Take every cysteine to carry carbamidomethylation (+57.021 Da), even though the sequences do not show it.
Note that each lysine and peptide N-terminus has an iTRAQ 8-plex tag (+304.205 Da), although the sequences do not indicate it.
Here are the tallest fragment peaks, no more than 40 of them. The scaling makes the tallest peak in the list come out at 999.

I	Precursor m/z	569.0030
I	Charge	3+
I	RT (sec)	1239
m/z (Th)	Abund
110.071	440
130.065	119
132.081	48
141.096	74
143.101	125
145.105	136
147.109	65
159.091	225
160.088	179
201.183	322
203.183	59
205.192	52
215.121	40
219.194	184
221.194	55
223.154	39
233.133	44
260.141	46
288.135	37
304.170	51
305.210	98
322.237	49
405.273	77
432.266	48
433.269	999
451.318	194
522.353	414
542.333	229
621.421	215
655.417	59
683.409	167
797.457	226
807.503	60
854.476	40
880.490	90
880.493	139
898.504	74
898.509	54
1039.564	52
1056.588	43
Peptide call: QHINTWVAK
Estimated probability: 0.99
Not ruled out: none in contention
PTMs: only the fixed ones | Chemical formula: C64[13C]14H125N21[15N]2O19 | Theoretical neutral mass: 1703.9932 Da | Error: -3.6 ppm | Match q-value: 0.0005 | Order not shown by the fragments: H2-I3
Annotation: 451.318 y1, 522.353 y2, 621.421 y3, 807.503 y4, 433.269 b1, 683.409 b3, 797.457 b4, 898.504 b5, 880.493 b5-H2O, 405.273 a1, 542.333 a2, 655.417 a3, 260.141 internal TW-CO, 288.135 internal TW, 110.071 imm. H, 159.091 imm. W, 305.210 intact tag

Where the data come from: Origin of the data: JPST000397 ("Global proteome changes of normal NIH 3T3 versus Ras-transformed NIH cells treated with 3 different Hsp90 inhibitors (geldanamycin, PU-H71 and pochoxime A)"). Species of origin: Mus musculus. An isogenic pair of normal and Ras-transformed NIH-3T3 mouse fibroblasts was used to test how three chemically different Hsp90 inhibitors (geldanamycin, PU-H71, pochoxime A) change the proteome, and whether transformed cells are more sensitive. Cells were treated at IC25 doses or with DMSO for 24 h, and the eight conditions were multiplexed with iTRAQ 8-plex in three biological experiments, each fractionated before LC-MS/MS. Recorded for this sample: material: cultured fibroblast cells; time: 24 h treatment; medium: DMEM with 10% fetal bovine serum; mixed in run: normal NIH-3T3 and Ras-transformed NIH-3T3 cells treated with vehicle (DMSO), geldanamycin, PU-H71 or pochoxime A. The protease here was trypsin. Source instrument: TripleTOF 5600.